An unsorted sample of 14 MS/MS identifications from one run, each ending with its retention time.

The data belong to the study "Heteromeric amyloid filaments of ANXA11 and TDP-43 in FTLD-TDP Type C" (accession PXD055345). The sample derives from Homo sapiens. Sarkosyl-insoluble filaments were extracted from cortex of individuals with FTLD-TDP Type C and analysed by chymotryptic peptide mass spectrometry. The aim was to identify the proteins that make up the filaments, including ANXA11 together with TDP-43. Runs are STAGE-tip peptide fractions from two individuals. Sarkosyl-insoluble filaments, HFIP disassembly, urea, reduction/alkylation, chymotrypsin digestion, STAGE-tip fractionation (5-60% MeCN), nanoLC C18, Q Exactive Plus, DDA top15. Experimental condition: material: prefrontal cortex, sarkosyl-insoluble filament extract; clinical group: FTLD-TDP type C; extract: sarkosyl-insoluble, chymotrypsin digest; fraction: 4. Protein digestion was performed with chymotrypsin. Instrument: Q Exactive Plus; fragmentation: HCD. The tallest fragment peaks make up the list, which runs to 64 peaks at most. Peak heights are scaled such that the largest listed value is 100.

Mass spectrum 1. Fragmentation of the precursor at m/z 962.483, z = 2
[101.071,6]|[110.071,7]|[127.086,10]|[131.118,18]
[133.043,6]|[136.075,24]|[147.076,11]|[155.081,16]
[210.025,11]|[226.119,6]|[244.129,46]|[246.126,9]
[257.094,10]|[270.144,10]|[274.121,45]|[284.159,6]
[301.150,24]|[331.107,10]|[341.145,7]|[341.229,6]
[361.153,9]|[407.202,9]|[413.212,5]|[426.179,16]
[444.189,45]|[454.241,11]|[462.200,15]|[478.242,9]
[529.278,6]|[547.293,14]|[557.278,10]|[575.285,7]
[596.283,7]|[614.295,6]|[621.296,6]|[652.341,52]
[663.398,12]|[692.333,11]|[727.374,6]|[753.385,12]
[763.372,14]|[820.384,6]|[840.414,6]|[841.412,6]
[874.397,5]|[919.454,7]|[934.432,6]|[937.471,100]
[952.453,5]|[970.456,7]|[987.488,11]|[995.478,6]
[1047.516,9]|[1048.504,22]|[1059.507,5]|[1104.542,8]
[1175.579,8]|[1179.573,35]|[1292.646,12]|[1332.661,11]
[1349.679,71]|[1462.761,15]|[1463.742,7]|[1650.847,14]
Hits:
  LC[+57.0215]STIGLNQPSTPTHAAGV: 0.99
Marked peaks: 454.241 = y5, 652.341 = y7 +PT, 753.385 = y8 +T, 840.414 = y9 +S, 937.471 = y10 +P, 1179.573 = y12 +NQ, 1292.646 = y13 +L, 1349.679 = y14 +G, 1462.761 = y15 +I, 1650.847 = y17 +ST, 274.121 = b2 +LC[+57.0215], 361.153 = b3 +S, 462.200 = b4 +T, 575.285 = b5 +I, 987.488 = b9, 919.454 = y10-H2O, 1047.516 = y11-H2O, 1048.504 = y11-NH3, 1332.661 = y14-NH3, 444.189 = b4-H2O, 557.278 = b5-H2O, 614.295 = b6-H2O, 727.374 = b7-H2O, 841.412 = b8-H2O, 970.456 = b9-NH3, 246.126 = a2, 547.293 = a5, 226.119 = QP internal, 407.202 = PTHA internal, 413.212 = GLNQ internal, 478.242 = PTHAA internal, 621.296 = PSTPTH internal, 101.071 = immonium Q, 110.071 = immonium H, 133.043 = immonium C(cam)
Elution time: 66.3 minutes

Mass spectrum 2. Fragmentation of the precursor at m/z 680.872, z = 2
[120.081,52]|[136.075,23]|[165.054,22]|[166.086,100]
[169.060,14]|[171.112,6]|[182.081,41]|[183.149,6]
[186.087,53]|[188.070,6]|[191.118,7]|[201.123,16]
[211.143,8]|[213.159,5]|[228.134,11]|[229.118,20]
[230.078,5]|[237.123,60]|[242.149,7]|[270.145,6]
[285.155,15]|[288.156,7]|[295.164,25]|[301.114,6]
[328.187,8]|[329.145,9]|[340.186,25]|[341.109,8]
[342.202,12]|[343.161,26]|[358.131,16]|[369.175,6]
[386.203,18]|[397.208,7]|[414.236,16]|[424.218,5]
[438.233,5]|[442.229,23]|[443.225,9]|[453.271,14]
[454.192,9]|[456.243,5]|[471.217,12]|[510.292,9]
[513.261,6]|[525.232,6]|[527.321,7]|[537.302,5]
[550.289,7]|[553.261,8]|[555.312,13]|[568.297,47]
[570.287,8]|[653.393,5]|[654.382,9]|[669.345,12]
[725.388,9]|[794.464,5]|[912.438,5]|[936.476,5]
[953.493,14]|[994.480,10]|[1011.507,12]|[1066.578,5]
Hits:
  GQVTPLEIDILY: 0.99
Marked peaks: 182.081 = y1 +Y, 295.164 = y2 +L, 186.087 = b2 +GQ, 285.155 = b3 +V, 386.203 = b4 +T, 725.388 = b7 +PLE, 953.493 = b9 +ID, 1066.578 = b10 +I, 169.060 = b2-NH3, 369.175 = b4-NH3, 340.186 = PLE internal, 342.202 = IDI internal, 453.271 = PLEI internal, 568.297 = PLEID internal, 136.075 = immonium Y
Elution time: 98.0 minutes

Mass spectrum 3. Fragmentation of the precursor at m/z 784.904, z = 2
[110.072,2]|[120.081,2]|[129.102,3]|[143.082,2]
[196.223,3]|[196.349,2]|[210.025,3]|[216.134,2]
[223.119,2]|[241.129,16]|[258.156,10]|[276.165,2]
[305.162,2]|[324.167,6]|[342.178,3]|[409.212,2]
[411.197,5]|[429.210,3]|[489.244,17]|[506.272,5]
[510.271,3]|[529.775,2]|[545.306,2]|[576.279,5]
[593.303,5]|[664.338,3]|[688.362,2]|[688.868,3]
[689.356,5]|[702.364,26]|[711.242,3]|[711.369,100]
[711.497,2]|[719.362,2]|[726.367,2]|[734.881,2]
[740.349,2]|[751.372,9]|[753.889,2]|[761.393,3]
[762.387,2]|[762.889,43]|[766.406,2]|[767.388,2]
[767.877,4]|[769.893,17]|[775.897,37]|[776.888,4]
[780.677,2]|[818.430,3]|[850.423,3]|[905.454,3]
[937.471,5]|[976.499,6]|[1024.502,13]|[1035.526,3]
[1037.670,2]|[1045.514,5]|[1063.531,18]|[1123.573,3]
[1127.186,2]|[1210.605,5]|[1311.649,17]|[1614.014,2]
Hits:
  TRTSVSSVSASPSRF: 0.99
Marked peaks: 409.212 = y3 +SRF, 506.272 = y4 +P, 593.303 = y5 +S, 664.338 = y6 +A, 751.372 = y7 +S, 937.471 = y9 +SV, 1024.502 = y10 +S, 1123.573 = y11 +V, 1210.605 = y12 +S, 1311.649 = y13 +T, 258.156 = b2 +TR, 545.306 = b5 +TSV, 719.362 = b7 +SS, 818.430 = b8 +V, 905.454 = b9 +S, 976.499 = b10 +A, 1063.531 = b11 +S, 702.364 = b14++ +PSR, 305.162 = y2-NH3, 489.244 = y4-NH3, 576.279 = y5-NH3, 241.129 = b2-NH3, 342.178 = b3-NH3, 429.210 = b4-NH3, 1045.514 = b11-H2O, 775.897 = prec-H2O++, 120.081 = immonium F
Elution time: 39.7 minutes

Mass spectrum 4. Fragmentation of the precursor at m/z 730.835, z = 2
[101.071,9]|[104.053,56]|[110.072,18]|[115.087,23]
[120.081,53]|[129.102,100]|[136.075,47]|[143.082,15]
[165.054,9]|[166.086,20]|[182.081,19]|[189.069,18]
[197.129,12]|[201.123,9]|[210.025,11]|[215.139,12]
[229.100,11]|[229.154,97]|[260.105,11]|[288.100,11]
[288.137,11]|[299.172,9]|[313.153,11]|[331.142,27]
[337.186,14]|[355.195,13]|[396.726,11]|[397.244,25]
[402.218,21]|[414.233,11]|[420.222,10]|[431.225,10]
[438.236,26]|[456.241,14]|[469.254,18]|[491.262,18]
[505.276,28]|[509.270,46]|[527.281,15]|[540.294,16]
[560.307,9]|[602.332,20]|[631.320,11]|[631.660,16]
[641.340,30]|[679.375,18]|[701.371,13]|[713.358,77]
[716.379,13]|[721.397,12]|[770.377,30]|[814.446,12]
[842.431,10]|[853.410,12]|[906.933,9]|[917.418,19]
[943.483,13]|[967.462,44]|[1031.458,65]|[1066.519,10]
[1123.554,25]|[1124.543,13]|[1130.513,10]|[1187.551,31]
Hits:
  AAMGVNM[+15.9949]ETARFF: 0.99
Marked peaks: 166.086 = y1 +F, 313.153 = y2 +F, 469.254 = y3 +R, 540.294 = y4 +A, 641.340 = y5 +T, 770.377 = y6 +E, 917.418 = y7 +M[+15.9949], 1031.458 = y8 +N, 1130.513 = y9 +V, 1187.551 = y10 +G, 143.082 = b2 +AA, 331.142 = b4 +MG, 967.462 = y8-CH4SO, 1123.554 = y10-CH4SO, 115.087 = a2, 260.105 = AMG internal, 288.137 = MGV internal, 104.053 = immonium M, 120.081 = immonium F
Elution time: 84.0 minutes

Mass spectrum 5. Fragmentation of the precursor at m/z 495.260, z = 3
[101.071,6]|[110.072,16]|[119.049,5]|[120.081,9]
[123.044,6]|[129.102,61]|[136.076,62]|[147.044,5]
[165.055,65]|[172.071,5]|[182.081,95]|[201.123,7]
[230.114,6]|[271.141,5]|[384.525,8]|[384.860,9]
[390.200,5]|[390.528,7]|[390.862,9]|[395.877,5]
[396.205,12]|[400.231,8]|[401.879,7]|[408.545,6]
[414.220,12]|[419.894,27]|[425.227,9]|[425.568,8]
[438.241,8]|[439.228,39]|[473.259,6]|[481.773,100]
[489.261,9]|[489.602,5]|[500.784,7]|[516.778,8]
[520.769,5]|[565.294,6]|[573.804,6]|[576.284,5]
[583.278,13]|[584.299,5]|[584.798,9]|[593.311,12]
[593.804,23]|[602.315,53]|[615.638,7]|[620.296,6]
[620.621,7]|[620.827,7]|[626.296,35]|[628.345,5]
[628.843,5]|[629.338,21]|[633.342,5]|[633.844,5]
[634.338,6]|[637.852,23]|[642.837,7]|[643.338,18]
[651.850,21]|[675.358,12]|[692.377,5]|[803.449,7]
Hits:
  KRDFGAKTQNGVY: 0.99
Marked peaks: 182.081 = y1 +Y, 400.231 = b3 +KRD, 675.358 = b6 +FGA, 803.449 = b7 +K, 516.778 = b9++ +TQ, 573.804 = b10++ +N, 602.315 = b11++ +G, 651.850 = b12++ +V, 396.205 = y7-H2O++, 565.294 = b10-NH3++, 593.311 = b11-H2O++, 593.804 = b11-NH3++, 642.837 = b12-H2O++, 643.338 = b12-NH3++, 489.261 = prec-H2O+++, 271.141 = NGV internal, 101.071 = immonium Q, 120.081 = immonium F, 136.076 = immonium Y
Elution time: 21.2 minutes

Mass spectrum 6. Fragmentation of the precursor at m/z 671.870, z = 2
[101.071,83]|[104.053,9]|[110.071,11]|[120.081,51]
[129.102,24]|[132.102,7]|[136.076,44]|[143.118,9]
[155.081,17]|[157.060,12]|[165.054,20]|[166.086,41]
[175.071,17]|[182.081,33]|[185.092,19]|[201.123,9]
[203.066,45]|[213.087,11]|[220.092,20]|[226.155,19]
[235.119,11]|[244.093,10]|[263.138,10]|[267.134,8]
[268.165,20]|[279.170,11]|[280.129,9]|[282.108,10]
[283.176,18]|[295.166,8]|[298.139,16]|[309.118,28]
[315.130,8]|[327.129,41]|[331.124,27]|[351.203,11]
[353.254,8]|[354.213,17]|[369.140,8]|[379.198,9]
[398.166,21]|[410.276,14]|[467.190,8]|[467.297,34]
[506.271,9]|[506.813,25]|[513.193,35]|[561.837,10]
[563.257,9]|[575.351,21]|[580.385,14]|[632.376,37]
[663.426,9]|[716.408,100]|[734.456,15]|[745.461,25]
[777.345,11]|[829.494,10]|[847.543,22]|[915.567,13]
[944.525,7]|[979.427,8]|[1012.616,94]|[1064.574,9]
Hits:
  SDQPGLLGPKALF: 0.99
Marked peaks: 166.086 = y1 +F, 279.170 = y2 +L, 575.351 = y5 +PKA, 632.376 = y6 +G, 745.461 = y7 +L, 915.567 = y9 +GL, 1012.616 = y10 +P, 506.813 = y10++, 203.066 = b2 +SD, 331.124 = b3 +Q, 1064.574 = b11, 467.190 = b5-H2O, 175.071 = a2, 268.165 = PGL internal, 283.176 = GPK internal, 354.213 = GPKA internal, 398.166 = DQPG internal, 410.276 = PKAL internal, 101.071 = immonium Q, 120.081 = immonium F
Elution time: 93.9 minutes

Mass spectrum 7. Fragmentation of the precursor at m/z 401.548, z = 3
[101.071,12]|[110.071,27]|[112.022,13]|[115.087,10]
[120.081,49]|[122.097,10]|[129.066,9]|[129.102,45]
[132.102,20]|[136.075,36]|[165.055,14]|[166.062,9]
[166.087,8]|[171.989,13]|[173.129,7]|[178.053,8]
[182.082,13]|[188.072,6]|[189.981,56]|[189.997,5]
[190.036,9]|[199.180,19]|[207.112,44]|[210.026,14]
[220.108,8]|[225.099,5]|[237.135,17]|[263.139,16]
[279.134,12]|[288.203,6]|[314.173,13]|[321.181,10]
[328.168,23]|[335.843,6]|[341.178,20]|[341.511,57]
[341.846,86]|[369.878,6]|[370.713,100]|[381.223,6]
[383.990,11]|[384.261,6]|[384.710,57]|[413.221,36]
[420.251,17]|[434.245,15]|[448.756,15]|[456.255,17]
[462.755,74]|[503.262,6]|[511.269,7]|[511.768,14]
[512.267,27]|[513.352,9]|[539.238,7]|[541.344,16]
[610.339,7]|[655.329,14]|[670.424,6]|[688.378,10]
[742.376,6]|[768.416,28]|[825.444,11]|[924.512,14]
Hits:
  VHDRFLVGPY: 0.99
Marked peaks: 182.082 = y1 +Y, 279.134 = y2 +P, 237.135 = b2 +VH, 655.329 = b5 +DRF, 328.168 = b5++, 768.416 = b6 +L, 384.710 = b6++, 434.245 = b7++ +V, 924.512 = b8 +G, 462.755 = b8++, 110.071 = immonium H, 120.081 = immonium F, 136.075 = immonium Y
Elution time: 67.6 minutes

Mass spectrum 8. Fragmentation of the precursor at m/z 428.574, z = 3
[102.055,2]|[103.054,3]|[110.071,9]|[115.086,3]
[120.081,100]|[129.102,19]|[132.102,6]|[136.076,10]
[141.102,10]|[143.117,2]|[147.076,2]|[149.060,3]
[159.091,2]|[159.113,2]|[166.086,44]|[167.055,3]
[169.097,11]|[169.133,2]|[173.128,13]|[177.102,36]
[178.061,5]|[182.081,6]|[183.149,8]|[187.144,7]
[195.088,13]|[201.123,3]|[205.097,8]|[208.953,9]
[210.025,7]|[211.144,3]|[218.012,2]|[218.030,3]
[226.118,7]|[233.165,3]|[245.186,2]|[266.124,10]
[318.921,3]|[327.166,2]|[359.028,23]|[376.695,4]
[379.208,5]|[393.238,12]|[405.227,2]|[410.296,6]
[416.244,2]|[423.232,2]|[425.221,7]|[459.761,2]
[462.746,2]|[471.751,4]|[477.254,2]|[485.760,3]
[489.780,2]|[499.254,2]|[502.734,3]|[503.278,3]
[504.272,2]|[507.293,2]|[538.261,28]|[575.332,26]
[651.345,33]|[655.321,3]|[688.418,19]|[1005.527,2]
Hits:
  GHALKPQVSSIF: 0.99
Marked peaks: 166.086 = y1 +F, 195.088 = b2 +GH, 266.124 = b3 +A, 379.208 = b4 +L, 416.244 = b8++, 459.761 = b9++ +S, 503.278 = b10++ +S, 499.254 = PQVSS internal, 110.071 = immonium H, 120.081 = immonium F
Elution time: 67.7 minutes

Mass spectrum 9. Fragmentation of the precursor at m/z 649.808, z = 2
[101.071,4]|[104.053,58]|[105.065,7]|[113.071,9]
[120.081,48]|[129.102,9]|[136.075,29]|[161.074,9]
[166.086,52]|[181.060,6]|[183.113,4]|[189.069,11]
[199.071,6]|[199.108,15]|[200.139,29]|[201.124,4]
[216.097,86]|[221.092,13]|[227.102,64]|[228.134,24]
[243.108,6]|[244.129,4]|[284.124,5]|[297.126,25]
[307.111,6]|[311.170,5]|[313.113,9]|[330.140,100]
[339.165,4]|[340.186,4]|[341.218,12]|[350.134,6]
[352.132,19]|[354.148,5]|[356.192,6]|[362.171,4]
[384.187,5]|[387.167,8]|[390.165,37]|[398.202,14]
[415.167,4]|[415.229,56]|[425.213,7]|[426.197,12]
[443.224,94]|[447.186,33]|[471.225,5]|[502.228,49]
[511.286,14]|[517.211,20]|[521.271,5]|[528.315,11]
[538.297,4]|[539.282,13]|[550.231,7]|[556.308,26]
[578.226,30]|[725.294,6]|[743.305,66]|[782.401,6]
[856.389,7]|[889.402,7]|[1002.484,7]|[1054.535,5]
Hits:
  SQNIIPEYGMF: 0.99
Marked peaks: 166.086 = y1 +F, 297.126 = y2 +M, 354.148 = y3 +G, 517.211 = y4 +Y, 743.305 = y6 +PE, 856.389 = y7 +I, 216.097 = b2 +SQ, 330.140 = b3 +N, 443.224 = b4 +I, 556.308 = b5 +I, 782.401 = b7 +PE, 1002.484 = b9 +YG, 725.294 = y6-H2O, 199.071 = b2-NH3, 313.113 = b3-NH3, 425.213 = b4-H2O, 426.197 = b4-NH3, 538.297 = b5-H2O, 539.282 = b5-NH3, 415.229 = a4, 528.315 = a5, 161.074 = GM-CO internal, 189.069 = GM internal, 199.108 = PE-CO internal, 200.139 = NI-CO internal, 221.092 = YG internal, 227.102 = PE internal, 228.134 = NI internal, 243.108 = QN internal, 340.186 = IPE internal, 341.218 = NII internal, 350.134 = EYG internal, 352.132 = YGM internal, 356.192 = QNI internal, 390.165 = PEY internal, 447.186 = PEYG internal, 578.226 = PEYGM internal, 101.071 = immonium Q, 104.053 = immonium M, 120.081 = immonium F, 136.075 = immonium Y
Elution time: 97.3 minutes

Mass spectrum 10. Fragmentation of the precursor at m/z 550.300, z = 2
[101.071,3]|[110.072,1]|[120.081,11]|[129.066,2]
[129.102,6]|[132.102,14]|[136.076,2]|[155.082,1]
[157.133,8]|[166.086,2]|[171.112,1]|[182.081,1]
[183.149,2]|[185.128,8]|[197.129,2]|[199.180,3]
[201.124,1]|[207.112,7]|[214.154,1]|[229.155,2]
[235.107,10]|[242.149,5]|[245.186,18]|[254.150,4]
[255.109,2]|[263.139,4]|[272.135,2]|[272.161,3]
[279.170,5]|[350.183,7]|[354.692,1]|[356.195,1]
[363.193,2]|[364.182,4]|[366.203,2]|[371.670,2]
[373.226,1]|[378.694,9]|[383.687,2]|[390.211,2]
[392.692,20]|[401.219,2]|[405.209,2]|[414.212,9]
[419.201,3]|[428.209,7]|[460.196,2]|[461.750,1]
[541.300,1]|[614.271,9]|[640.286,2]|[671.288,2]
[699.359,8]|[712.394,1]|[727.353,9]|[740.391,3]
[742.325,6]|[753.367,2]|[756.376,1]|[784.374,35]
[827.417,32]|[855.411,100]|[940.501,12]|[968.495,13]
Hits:
  DRMGPGIGAIL: 0.99
Marked peaks: 132.102 = y1 +L, 245.186 = y2 +I, 272.135 = b2 +DR, 460.196 = b4 +MG, 614.271 = b6 +PG, 727.353 = b7 +I, 364.182 = b7++, 784.374 = b8 +G, 392.692 = b8++, 855.411 = b9 +A, 428.209 = b9++, 968.495 = b10 +I, 255.109 = b2-NH3, 383.687 = b8-H2O++, 419.201 = b9-H2O++, 699.359 = a7, 756.376 = a8, 827.417 = a9, 940.501 = a10, 101.071 = GA-CO internal, 129.066 = GA internal, 155.082 = GP internal, 157.133 = AI-CO internal, 171.112 = GI internal, 185.128 = AI internal, 242.149 = IGA internal
Elution time: 91.1 minutes

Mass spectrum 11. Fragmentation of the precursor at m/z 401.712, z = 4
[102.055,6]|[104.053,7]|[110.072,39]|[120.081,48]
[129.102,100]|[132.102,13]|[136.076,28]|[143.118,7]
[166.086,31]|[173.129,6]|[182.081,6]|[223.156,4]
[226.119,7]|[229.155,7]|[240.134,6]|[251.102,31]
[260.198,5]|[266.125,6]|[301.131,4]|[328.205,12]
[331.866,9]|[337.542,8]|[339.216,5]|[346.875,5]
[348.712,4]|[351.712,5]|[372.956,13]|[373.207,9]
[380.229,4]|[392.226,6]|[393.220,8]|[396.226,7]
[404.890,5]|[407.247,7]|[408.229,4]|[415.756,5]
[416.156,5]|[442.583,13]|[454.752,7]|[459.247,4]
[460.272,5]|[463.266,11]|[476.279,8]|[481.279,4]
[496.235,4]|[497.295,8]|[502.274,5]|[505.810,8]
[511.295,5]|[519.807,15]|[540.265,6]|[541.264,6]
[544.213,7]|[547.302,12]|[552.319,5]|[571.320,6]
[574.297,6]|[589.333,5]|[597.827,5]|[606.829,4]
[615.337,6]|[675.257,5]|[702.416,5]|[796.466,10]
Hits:
  DYHQMVKGGKAEKL: 0.99
Marked peaks: 132.102 = y1 +L, 260.198 = y2 +K, 460.272 = y4 +AE, 702.416 = y7 +GGK, 351.712 = y7++, 415.756 = y8++ +K, 442.583 = y12+++, 372.956 = y13++++ +Y, 416.156 = b3 +DYH, 544.213 = b4 +Q, 675.257 = b5 +M, 407.247 = y8-NH3++, 251.102 = a2, 496.235 = HQMV internal, 102.055 = immonium E, 104.053 = immonium M, 110.072 = immonium H, 136.076 = immonium Y, 373.207 = y13++++ isotope
Elution time: 29.2 minutes

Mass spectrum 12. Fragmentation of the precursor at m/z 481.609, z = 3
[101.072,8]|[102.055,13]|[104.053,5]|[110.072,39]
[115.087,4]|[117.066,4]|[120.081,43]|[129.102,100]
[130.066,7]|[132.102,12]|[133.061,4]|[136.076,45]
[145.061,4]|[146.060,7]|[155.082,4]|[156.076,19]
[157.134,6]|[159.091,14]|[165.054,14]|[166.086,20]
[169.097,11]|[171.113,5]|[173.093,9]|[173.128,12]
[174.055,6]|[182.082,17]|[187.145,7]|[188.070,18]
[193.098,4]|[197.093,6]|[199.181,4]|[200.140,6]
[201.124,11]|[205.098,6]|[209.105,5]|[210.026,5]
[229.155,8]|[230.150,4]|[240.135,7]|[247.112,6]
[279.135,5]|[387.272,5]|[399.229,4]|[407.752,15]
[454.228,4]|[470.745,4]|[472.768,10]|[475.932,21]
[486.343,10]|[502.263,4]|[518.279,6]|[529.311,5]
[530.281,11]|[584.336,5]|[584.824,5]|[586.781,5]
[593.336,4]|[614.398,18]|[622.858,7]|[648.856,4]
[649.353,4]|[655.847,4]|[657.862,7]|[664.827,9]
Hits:
  KEQWEKQVRVL: 0.99
Marked peaks: 132.102 = y1 +L, 387.272 = y3 +RV, 486.343 = y4 +V, 614.398 = y5 +Q, 529.311 = y8++ +WEK, 593.336 = y9++ +Q, 657.862 = y10++ +E, 584.336 = y9-H2O++, 584.824 = y9-NH3++, 648.856 = y10-H2O++, 649.353 = y10-NH3++, 240.135 = b2-H2O, 230.150 = a2, 475.932 = prec-NH3+++, 101.072 = immonium Q, 102.055 = immonium E, 159.091 = immonium W
Elution time: 50.9 minutes

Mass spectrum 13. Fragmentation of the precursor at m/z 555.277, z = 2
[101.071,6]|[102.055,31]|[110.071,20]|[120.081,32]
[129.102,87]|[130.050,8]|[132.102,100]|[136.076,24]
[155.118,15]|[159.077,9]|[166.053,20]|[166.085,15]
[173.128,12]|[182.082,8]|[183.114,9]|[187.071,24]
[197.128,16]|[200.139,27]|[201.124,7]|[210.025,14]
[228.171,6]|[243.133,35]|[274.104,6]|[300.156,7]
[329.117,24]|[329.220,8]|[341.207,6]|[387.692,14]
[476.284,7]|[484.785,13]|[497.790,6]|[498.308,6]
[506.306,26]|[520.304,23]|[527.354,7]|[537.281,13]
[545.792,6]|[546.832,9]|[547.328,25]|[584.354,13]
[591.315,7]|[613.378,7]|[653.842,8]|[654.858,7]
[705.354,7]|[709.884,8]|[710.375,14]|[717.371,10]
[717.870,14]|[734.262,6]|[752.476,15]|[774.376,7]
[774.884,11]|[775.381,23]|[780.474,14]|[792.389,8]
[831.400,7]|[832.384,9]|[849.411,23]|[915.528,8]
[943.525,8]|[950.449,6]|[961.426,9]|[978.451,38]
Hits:
  KVTFDNSGEL: 0.99
Marked peaks: 132.102 = y1 +L, 228.171 = b2 +KV, 329.220 = b3 +T, 476.284 = b4 +F, 591.315 = b5 +D, 705.354 = b6 +N, 792.389 = b7 +S, 849.411 = b8 +G, 978.451 = b9 +E, 243.133 = y2-H2O, 300.156 = y3-H2O, 774.376 = b7-H2O, 387.692 = b7-H2O++, 831.400 = b8-H2O, 832.384 = b8-NH3, 961.426 = b9-NH3, 274.104 = SGE internal, 102.055 = immonium E, 120.081 = immonium F
Elution time: 53.0 minutes

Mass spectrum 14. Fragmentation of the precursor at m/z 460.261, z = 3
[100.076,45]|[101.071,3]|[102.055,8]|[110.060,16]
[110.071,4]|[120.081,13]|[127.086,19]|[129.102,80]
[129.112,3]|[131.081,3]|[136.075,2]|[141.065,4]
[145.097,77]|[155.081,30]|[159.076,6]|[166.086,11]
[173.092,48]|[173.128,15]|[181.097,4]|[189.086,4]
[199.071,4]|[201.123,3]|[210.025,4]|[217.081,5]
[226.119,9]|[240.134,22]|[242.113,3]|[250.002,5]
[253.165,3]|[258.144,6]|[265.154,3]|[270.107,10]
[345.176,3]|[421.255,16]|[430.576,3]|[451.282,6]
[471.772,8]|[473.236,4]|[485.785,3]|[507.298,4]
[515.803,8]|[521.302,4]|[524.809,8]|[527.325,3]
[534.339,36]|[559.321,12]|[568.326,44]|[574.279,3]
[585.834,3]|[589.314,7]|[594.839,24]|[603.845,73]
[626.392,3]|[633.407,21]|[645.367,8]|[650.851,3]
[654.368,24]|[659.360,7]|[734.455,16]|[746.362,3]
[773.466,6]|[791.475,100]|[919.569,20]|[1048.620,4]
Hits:
  ATASEKGTVIRVF: 0.99
Marked peaks: 166.086 = y1 +F, 265.154 = y2 +V, 421.255 = y3 +R, 534.339 = y4 +I, 633.407 = y5 +V, 734.455 = y6 +T, 791.475 = y7 +G, 919.569 = y8 +K, 1048.620 = y9 +E, 524.809 = y9++, 568.326 = y10++ +S, 603.845 = y11++ +A, 654.368 = y12++ +T, 173.092 = b2 +AT, 746.362 = b8, 773.466 = y7-H2O, 451.282 = y8-H2O++, 515.803 = y9-H2O++, 559.321 = y10-H2O++, 594.839 = y11-H2O++, 645.367 = y12-H2O++, 155.081 = b2-H2O, 226.119 = b3-H2O, 145.097 = a2, 131.081 = AS-CO internal, 141.065 = AS-H2O internal, 159.076 = AS internal, 173.128 = TV-CO internal, 189.086 = SE-CO internal, 199.071 = SE-H2O internal, 201.123 = TV internal, 217.081 = SE internal, 240.134 = EK-H2O internal, 258.144 = EK internal, 345.176 = SEK internal, 102.055 = immonium E, 120.081 = immonium F, 129.112 = immonium R
Elution time: 60.5 minutes